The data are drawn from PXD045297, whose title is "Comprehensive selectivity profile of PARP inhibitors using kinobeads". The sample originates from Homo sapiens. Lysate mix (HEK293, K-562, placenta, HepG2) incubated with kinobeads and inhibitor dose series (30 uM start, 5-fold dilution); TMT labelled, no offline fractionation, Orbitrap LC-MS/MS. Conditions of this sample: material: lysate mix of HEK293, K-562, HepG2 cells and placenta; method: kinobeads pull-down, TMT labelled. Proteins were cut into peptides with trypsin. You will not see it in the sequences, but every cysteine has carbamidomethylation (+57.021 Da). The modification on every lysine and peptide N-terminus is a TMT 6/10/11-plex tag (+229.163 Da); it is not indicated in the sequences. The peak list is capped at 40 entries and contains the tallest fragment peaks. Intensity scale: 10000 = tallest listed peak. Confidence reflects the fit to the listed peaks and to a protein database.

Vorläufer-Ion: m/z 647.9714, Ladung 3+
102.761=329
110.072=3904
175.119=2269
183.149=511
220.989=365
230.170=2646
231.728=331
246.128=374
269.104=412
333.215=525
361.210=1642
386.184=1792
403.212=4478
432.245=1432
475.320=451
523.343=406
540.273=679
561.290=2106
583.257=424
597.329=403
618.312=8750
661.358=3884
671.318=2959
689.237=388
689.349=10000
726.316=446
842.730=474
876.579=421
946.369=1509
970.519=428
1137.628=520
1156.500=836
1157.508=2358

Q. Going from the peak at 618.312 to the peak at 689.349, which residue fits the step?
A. gap=71.037; residue=alanine (A); residue mass=71.037

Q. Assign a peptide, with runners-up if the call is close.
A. MAEGAPPLCDMHPMR
Probability correct: 0.99

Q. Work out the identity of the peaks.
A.
imm(H)	110.072
y1	175.119
intact tag	230.170
a1	333.215
b1	361.210
y3-NH3	386.184
y3	403.212
b2	432.245
y4	540.273
b3	561.290
PPLCD internal	583.257
b4	618.312
a5	661.358
b5	689.349
y7	946.369
y9	1156.500

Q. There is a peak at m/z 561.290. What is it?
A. m/z 561.290 is b3: the first 3 residues (MAE), charge 1+.

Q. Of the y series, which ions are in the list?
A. y1, y3, y4, y7 and y9.